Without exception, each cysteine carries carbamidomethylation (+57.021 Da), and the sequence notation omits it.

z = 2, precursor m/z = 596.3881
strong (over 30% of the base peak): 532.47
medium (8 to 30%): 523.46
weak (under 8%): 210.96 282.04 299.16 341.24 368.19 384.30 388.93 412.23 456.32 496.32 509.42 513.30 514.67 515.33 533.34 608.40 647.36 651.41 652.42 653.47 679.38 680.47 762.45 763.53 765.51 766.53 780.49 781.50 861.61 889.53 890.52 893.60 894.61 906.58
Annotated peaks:
780.49 y7
893.60 y8
299.16 b3
509.42 b5
608.40 b6
679.38 b7
889.53 b9
523.46 b10++
282.04 b3-NH3
680.47 b7 13C
781.50 y7 13C
890.52 b9 13C
894.61 y8 13C
Assignment: AARLPVAPLRK [99%]
Molecular formula: C54H98N18O12 | Mass error: +0.4 ppm | Cleavages seen: 7 of 10 | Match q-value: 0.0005 | Residues the ladder does not order: A1-R3, P8-L9

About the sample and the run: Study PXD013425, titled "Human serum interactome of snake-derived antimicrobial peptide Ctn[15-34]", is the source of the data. Biological source: Homo sapiens. For digestion, trypsin was used. How were the spectra acquired? On LTQ Orbitrap Velos, using CID. MS2 resolution: low (0.5 m/z tolerance).